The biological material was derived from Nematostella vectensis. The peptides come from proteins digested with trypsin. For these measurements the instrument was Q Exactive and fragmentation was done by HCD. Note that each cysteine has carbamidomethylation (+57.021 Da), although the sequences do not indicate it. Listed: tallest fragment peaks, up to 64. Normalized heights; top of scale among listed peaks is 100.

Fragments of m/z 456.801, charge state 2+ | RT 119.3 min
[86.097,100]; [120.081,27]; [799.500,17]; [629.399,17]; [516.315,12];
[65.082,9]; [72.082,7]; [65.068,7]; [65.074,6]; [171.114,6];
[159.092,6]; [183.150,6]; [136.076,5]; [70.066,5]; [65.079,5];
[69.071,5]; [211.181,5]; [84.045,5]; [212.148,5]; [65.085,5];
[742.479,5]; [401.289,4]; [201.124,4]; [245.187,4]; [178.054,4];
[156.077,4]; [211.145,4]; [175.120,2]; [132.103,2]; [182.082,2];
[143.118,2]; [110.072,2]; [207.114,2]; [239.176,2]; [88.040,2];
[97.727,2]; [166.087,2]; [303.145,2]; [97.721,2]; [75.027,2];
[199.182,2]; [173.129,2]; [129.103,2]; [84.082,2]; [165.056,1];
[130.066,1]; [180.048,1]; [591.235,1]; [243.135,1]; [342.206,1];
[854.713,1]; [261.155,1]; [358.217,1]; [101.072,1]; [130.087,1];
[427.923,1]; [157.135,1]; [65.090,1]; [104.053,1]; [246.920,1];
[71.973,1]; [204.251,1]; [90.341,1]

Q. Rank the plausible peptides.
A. IGILDIIR (98%)

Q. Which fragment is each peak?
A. 175.120 = y1, 401.289 = y3, 516.315 = y4, 629.399 = y5, 742.479 = y6, 799.500 = y7, 171.114 = b2, 143.118 = a2, 342.206 = int. ILD, 86.097 = imm(L/I), 88.040 = imm(D)